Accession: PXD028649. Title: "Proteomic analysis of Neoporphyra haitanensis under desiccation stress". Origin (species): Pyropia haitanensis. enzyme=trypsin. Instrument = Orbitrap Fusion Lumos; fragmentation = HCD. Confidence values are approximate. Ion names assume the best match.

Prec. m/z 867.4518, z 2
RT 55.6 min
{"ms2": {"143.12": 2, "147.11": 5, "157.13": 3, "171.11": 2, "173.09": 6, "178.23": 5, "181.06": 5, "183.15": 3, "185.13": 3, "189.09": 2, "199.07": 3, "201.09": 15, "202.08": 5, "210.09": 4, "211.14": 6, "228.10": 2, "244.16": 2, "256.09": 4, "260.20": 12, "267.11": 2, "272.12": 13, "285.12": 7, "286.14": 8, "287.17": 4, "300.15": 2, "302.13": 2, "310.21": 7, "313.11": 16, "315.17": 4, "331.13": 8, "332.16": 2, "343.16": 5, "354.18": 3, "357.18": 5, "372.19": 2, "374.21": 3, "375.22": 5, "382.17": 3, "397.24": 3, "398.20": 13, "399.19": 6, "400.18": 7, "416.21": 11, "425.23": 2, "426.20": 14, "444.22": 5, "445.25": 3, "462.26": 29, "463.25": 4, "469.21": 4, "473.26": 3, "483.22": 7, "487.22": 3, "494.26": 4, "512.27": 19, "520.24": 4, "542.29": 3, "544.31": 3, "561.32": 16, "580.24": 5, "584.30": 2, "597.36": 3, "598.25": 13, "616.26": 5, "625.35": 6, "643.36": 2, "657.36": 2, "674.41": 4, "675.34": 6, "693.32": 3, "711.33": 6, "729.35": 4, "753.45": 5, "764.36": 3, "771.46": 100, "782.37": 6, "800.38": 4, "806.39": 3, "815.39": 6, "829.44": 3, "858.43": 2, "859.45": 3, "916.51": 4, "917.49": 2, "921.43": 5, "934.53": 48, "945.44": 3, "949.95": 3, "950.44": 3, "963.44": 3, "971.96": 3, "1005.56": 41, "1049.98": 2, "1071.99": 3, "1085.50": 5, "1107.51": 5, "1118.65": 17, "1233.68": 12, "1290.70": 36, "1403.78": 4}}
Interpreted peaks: 147.11: y1 +K, 260.20: y2 +L, 375.22: y3 +D, 462.26: y4 +S, 561.32: y5 +V, 674.41: y6 +L, 771.46: y7 +P, 934.53: y8 +Y, 1005.56: y9 +A, 1118.65: y10 +L, 1233.68: y11 +D, 1290.70: y12 +G, 1403.78: y13 +L, 331.13: b4, 616.26: b7 +LGD, 729.35: b8 +L, 800.38: b9 +A, 963.44: b10 +Y, 544.31: y5-NH3, 753.45: y7-H2O, 916.51: y8-H2O, 917.49: y8-NH3, 199.07: b2-H2O, 256.09: b3-H2O, 313.11: b4-H2O, 426.20: b5-H2O, 483.22: b6-H2O, 598.25: b7-H2O, 711.33: b8-H2O, 782.37: b9-H2O, 945.44: b10-H2O, 189.09: a2, 157.13: LA-CO internal, 185.13: LA internal, 202.08: SGG internal, 211.14: PL internal, 286.14: LGD internal, 310.21: PLV internal, 315.17: SGGL internal, 343.16: GLGD internal, 357.18: GDLA internal, 374.21: YPL internal, 445.25: LAYP internal, 512.27: PLVSD internal, 625.35: PLVSDL internal
Suggested sequence: ESGGLGDLAYPLVSDLK (high)
Molecular formula: C77H124N18O27
Precursor error: +0.4 ppm
Share of listed intensity explained: 69%
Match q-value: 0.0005
Neutral mass: 1732.889 Da